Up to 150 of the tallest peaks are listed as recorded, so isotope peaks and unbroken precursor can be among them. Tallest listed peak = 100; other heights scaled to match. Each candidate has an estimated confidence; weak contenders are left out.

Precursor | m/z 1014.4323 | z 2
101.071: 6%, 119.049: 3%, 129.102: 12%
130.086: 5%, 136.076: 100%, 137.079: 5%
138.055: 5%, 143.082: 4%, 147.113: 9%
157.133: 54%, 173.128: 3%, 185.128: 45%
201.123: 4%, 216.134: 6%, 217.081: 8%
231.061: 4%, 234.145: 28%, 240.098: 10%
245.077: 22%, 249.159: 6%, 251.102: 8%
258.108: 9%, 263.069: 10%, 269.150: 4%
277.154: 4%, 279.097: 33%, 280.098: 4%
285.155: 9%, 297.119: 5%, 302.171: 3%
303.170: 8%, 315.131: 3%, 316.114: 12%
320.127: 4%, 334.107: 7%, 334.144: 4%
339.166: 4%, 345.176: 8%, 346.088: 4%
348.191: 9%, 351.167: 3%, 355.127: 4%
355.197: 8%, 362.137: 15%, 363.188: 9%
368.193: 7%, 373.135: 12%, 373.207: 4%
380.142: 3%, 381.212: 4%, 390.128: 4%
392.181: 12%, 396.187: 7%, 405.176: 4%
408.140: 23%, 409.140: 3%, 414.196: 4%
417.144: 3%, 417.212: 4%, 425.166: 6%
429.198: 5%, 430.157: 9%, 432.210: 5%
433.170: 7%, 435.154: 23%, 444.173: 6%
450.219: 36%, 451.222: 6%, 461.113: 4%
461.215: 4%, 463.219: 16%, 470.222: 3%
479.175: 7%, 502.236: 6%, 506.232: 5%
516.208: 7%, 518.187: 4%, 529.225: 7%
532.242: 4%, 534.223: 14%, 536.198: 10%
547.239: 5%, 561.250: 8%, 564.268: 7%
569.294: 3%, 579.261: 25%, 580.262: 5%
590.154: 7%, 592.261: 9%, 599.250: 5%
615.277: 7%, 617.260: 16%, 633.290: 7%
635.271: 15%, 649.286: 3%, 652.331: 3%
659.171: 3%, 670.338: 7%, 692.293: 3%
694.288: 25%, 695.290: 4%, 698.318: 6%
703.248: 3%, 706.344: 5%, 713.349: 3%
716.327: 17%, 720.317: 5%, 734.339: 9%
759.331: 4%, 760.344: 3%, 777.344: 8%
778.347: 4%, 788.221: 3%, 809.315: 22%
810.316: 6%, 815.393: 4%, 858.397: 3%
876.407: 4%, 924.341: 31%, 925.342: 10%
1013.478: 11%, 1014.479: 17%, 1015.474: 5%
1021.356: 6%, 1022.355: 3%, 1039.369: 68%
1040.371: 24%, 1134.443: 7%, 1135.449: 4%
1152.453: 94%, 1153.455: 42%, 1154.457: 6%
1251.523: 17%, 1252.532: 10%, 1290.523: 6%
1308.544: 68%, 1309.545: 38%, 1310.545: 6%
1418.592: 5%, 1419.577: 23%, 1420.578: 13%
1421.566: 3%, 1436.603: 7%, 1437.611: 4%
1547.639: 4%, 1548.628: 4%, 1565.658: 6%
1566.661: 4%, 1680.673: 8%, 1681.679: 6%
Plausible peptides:
1) ALYDEQGVIDDDDESESK (0.99)
Explained intensity: 75%
Backbone bonds with an ion: 16 of 17
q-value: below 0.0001
From protein: J domain-containing protein CG6693 (CG6693, Q9VGR7)
Protein positions: 76-93
Organism: Drosophila melanogaster
Order not fixed by the main ion series: A1-L2
Peak annotations: 147.11: y1, 234.15: y2, 363.19: y3, 450.22: y4, 579.26: y5, 694.29: y6, 809.32: y7, 924.34: y8, 1039.37: y9, 1152.45: y10, 1251.52: y11, 1308.54: y12, 1436.60: y13, 1680.67: y15, 185.13: b2, 348.19: b3, 463.22: b4, 592.26: b5, 720.32: b6, 777.34: b7, 876.41: b8, 129.10: y1-H2O, 130.09: y1-NH3, 216.13: y2-H2O, 345.18: y3-H2O, 432.21: y4-H2O, 561.25: y5-H2O, 1021.36: y9-H2O, 1134.44: y10-H2O, 617.26: y11-H2O++, 1290.52: y12-H2O, 1418.59: y13-H2O, 1419.58: y13-NH3, 1547.64: y14-H2O, 759.33: b7-H2O, 858.40: b8-H2O, 157.13: a2, 564.27: a5, 217.08: int ES, 231.06: int DD, 240.10: int EQ-H2O, 245.08: int DE, 249.16: int LY-CO, 251.10: int YD-CO, 258.11: int EQ, 277.15: int LY, 279.10: int YD, 285.16: int QGV, 297.12: int EQG-H2O, 315.13: int EQG, 346.09: int DDD, 355.13: int DEQ-H2O, 373.14: int DEQ, 390.13: int YDE-H2O, 392.18: int LYD, 408.14: int YDE, 414.20: int EQGV, 430.16: int DEQG, 461.11: int DDDD, 536.20: int YDEQ, 101.07: Q immonium, 136.08: Y immonium, 137.08: Y immonium isotope, 280.10: int YD isotope, 409.14: int YDE isotope, 451.22: y4 isotope, 580.26: y5 isotope, 695.29: y6 isotope, 778.35: b7 isotope, 810.32: y7 isotope, 925.34: y8 isotope, 1022.36: y9-H2O isotope, 1040.37: y9 isotope, 1135.45: y10-H2O isotope, 1153.46: y10 isotope, 1154.46: y10 2nd isotope, 1252.53: y11 isotope, 1309.55: y12 isotope, 1310.55: y12 2nd isotope, 1420.58: y13-NH3 isotope, 1437.61: y13 isotope, 1681.68: y15 isotope

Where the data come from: Sampled organism(s): Drosophila melanogaster. Digestion of the proteins employed trypsin. These are HCD spectra acquired on Q Exactive.